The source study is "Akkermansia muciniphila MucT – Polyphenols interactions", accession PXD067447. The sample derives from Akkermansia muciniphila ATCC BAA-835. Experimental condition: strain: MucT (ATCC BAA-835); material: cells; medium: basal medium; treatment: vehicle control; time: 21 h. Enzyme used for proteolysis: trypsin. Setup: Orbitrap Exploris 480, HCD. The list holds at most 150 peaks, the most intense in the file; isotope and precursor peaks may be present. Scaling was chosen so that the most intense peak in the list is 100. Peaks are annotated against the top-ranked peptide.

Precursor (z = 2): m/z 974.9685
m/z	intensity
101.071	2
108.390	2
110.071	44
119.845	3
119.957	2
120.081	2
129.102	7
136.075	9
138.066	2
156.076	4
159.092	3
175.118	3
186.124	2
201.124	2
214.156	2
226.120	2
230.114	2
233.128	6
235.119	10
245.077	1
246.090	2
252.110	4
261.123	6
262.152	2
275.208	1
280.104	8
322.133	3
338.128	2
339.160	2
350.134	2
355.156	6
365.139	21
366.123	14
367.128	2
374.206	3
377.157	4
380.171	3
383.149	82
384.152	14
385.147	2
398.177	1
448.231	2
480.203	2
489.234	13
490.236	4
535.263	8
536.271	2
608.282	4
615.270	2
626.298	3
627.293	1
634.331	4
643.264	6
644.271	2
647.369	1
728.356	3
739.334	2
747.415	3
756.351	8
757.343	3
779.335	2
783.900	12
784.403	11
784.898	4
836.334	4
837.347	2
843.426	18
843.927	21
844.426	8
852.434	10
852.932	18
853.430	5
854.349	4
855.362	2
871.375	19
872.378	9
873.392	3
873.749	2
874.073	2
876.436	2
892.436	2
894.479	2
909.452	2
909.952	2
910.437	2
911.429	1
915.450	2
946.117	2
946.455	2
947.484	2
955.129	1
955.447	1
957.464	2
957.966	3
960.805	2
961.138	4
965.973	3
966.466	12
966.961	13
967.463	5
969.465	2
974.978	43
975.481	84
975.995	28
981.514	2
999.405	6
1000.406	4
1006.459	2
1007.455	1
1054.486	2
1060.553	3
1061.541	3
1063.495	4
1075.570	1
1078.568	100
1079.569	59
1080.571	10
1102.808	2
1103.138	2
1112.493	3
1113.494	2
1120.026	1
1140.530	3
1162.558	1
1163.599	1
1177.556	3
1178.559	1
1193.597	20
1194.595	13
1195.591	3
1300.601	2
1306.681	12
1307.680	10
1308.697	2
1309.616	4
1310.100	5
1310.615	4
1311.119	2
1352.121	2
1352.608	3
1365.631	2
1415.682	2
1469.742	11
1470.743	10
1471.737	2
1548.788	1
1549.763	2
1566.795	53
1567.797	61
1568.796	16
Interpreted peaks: y1+ +R (175.118), y2+ +S (262.152), y3+ +W (448.231), y4+ +S (535.263), y5+ +V (634.331), y6+ +L (747.415), y7+ +F (894.479), y8+ +S (981.514), y9+ +P (1078.568), y10+ +D (1193.597), y11+ +L (1306.681), y12+ +Y (1469.742), y13+ +P (1566.795), y13++ (783.900), y14++ +H (852.434), y15++ +N (909.452), b2+ +MN (246.090), b3+ +H (383.149), b4+ +P (480.203), b5+ +Y (643.264), b6+ +L (756.351), b7+ +D (871.375), y9-H2O+ (1060.553), y9-NH3+ (1061.541), y13-H2O+ (1548.788), y13-NH3+ (1549.763), y14-H2O++ (843.426), b3-H2O+ (365.139), b3-NH3+ (366.123), b7-NH3+ (854.349), a3+ (355.156), a5+ (615.270), a6+ (728.356), precursor-H2O++ (965.973), precursor-NH3++ (966.466), precursor++ (974.978), int. PY-CO (233.128), int. HP (235.119), int. NH (252.110), int. PY (261.123), int. PYL (374.206), int. PYLD (489.234), H immonium (110.071), F immonium (120.081), Y immonium (136.075), W immonium (159.092), b3-NH3+ iso1 (367.128), b3+ iso1 (384.152), int. PYLD iso1 (490.236), y4+ iso1 (536.271), b5+ iso1 (644.271), y13++ iso1 (784.403), y13++ iso2 (784.898), y14-H2O++ iso1 (843.927), y14-H2O++ iso2 (844.426), y14++ iso1 (852.932), y14++ iso2 (853.430), b7+ iso1 (872.378), y15++ iso1 (909.952), precursor-NH3++ iso1 (966.961), precursor-NH3++ iso2 (967.463), precursor++ iso1 (975.481), y9+ iso1 (1079.569), y9+ iso2 (1080.571), y10+ iso1 (1194.595), y10+ iso2 (1195.591), y11+ iso1 (1307.680), y12+ iso1 (1470.743), y12+ iso2 (1471.737), y13+ iso1 (1567.797), y13+ iso2 (1568.796)
Candidate sequences: {"MNHPYLDPSFLVSWSR": "90%"}
Modifications: none | Elemental formula: C90H129N23O24S | Calculated mass: 1947.9302 Da | Intensity explained: 82% | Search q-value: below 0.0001 | Protein match: oligopeptidase A (Amuc_2167, B2UPU6) | Taxon: Akkermansia muciniphila | Neutral mass: 1947.922 Da